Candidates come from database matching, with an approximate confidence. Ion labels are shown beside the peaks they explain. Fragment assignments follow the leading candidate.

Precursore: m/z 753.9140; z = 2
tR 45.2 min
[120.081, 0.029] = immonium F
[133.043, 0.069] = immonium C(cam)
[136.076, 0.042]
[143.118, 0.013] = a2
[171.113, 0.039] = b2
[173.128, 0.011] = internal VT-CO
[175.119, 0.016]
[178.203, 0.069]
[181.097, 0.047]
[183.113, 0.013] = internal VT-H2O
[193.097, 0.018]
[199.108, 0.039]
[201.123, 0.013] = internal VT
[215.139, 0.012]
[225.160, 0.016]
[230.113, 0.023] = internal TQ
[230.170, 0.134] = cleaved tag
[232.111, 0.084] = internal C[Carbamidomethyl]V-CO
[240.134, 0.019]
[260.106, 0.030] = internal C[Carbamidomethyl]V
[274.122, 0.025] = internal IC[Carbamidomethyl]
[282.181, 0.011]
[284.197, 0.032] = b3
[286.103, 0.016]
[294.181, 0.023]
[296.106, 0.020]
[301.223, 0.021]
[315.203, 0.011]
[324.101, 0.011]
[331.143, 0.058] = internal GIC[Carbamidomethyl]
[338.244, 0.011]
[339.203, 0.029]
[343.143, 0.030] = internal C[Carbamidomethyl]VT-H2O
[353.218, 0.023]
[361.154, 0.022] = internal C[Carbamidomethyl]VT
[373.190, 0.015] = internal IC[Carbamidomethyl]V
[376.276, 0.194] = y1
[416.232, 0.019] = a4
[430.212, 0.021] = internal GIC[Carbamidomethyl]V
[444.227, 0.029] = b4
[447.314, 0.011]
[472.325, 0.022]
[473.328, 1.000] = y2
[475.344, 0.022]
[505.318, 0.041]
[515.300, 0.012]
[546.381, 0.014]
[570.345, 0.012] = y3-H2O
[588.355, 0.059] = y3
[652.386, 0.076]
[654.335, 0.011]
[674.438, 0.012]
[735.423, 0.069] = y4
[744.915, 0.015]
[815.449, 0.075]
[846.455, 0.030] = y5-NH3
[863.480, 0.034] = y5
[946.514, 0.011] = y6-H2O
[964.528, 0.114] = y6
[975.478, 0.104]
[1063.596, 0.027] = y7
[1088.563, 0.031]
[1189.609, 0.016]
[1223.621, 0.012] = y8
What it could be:
1. LGIC[Carbamidomethyl]VTQFDPK[TMT6plex]: very high
Modified residues: carbamidomethylation on C4 and a TMT 6/10/11-plex tag on K11
Molecular formula: C65[13C]4H112N15[15N]O19S
Monoisotopic mass: 1505.8115 Da
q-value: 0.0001
Source protein: Selenocysteine-specific elongation factor (Eefsec, Q9JHW4)
Protein's organism: Mus musculus
Neutral mass: 1505.813 Da

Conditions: The sample comes from Mus musculus. Recorded for this sample: run type: fraction series; material: liver; genotype: Hlcs floxed; time: 24 h fasted; tmt mix: eGFP-injected control and iCre-injected Hlcs liver knockout; fraction: 1. Enzyme used for proteolysis: trypsin. Setup: Orbitrap Fusion Lumos, HCD.